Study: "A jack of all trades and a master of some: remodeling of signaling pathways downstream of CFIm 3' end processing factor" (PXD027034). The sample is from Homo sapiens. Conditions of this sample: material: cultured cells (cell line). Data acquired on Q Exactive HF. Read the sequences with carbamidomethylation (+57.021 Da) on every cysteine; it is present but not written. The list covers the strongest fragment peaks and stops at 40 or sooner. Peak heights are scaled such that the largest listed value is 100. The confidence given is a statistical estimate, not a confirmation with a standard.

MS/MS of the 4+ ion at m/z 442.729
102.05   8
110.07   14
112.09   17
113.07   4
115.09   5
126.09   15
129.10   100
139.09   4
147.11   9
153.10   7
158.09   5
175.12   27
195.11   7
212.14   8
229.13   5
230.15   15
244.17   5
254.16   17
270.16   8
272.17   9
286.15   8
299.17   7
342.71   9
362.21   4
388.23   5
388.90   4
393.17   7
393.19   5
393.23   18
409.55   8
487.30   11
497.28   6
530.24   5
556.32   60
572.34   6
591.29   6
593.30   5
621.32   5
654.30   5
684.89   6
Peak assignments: no ion series assigned
Sequence: none found
Neutral mass: 1766.887 Da